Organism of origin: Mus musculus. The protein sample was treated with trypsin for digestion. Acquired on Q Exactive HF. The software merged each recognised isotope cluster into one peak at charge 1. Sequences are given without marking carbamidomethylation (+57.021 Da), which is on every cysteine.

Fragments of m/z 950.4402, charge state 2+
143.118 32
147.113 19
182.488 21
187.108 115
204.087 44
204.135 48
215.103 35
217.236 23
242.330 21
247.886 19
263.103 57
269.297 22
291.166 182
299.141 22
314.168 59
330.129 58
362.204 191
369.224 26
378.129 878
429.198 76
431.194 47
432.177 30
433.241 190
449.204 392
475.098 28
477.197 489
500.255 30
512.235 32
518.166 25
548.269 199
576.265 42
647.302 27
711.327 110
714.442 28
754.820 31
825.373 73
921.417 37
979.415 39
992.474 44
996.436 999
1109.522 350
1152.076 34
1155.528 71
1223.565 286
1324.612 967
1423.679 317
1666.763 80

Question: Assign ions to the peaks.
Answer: 996.436: y10; 1324.612: y13; 378.129: b3; 477.197: b4; 449.204: a4; 1109.522: y11; 1423.679: y14; 1223.565: y12; 548.269: y6; 362.204: y4; 433.241: y5; 291.166: y3; 187.108: y2-NH3; 711.327: y7; 429.198: internal DDVV; 825.373: y8; 330.129: internal DDV; 263.103: b2; 204.135: y2; 576.265: b5; 979.415: y10-NH3; 215.103: internal DV; 147.113: y1

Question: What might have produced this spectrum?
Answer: FDDVVTNLGNNYDAASGK (99%)

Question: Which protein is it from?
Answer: C1q-related factor (C1ql1, O88992), residues 148 to 165.